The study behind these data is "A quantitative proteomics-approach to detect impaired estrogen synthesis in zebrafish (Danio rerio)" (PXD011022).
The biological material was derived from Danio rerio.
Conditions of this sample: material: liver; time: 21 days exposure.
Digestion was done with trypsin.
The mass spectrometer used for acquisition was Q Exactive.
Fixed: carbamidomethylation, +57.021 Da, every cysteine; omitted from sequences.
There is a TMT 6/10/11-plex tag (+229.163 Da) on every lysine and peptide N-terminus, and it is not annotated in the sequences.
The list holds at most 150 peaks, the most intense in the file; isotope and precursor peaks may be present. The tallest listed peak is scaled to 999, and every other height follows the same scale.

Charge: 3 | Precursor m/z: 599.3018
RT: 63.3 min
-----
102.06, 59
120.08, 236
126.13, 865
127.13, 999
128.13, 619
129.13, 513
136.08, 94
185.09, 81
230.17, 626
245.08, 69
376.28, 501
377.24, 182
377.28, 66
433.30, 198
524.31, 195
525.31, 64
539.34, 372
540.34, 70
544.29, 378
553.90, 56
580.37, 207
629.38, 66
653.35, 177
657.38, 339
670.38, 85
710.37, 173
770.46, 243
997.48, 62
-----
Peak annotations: 102.06 [immonium E], 120.08 [immonium F], 126.13 [reporter ion], 127.13 [reporter ion], 128.13 [reporter ion], 129.13 [reporter ion], 136.08 [immonium Y], 230.17 [cleaved tag], 245.08 [internal DE], 376.28 [y1], 377.24 [b1], 377.28 [y1 isotope], 524.31 [b2], 525.31 [b2 isotope], 539.34 [y2], 540.34 [y2 isotope], 653.35 [b3], 670.38 [y3], 710.37 [b4], 997.48 [b7]
Peptide call: FFEGTADEMYK, probability 0.99
Modified residues: only the fixed ones | Formula: C77[13C]8H124N14[15N]2O24S | Theoretical neutral mass: 1794.8904 Da | Error: -3.8 ppm | Backbone bonds with an ion: 8 of 10 | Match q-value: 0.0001 | Protein match: Hydroxyacylglutathione hydrolase, mitochondrial (hagh, Q6P963) | Location: 187-197 | Taxon: Danio rerio